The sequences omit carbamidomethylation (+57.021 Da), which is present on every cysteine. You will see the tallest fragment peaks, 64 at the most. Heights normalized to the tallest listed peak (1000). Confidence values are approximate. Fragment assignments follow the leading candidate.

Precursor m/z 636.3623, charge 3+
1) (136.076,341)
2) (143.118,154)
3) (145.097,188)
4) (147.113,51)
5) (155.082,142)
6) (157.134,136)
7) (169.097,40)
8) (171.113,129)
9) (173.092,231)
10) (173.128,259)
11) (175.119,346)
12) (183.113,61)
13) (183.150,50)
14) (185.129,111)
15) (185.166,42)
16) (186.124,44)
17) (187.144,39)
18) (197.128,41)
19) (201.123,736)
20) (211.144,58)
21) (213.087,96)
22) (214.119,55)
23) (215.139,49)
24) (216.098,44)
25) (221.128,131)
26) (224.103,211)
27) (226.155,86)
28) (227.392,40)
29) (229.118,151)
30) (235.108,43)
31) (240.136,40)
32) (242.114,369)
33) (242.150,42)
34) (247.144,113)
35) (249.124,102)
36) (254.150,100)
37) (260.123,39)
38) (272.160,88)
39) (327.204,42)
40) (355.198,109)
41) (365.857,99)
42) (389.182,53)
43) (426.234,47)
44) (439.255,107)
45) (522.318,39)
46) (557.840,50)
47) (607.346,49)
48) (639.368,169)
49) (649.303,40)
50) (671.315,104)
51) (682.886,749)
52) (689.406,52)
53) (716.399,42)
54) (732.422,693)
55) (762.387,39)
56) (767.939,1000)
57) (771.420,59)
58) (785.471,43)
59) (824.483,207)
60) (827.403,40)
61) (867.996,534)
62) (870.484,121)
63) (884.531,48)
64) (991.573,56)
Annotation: [(767.939, "y15²⁺"), (682.886, "y13²⁺"), (201.123, "SL internal"), (732.422, "y14²⁺"), (867.996, "y17²⁺"), (242.114, "b3-H2O"), (175.119, "y1"), (136.076, "imm Y"), (173.128, "SL-CO internal"), (173.092, "b2"), (824.483, "y16²⁺"), (145.097, "a2"), (639.368, "y12²⁺"), (143.118, "AV-CO internal"), (155.082, "b2-H2O"), (157.134, "LA-CO internal"), (171.113, "AV internal"), (185.129, "LA internal"), (355.198, "b4-H2O"), (254.150, "SLA-H2O internal"), (272.160, "SLA internal"), (183.113, "SL-H2O internal"), (214.119, "AAA internal"), (689.406, "y6"), (557.840, "y11²⁺"), (884.531, "y8-NH3"), (426.234, "b5-H2O"), (785.471, "y7-NH3"), (235.108, "YA internal"), (242.150, "AAV internal"), (522.318, "y10²⁺"), (260.123, "b3")]
Call: ATSLAVSYAAAVLSATVRR
Chance of being right: 0.99
Calculated mass: 1906.0636 Da; Precursor error: +0.8 ppm; Share of listed intensity explained: 76%; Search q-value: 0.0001; Taxon: Myxococcus xanthus; Residues whose order the peaks leave open: A1-T2, A10-L13, S14-R18

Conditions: This sample is of Myxococcus xanthus DK 1622 origin. Sample conditions: strain: DK1622 derivative. Protein cleavage by trypsin. MS/MS acquired on Q Exactive.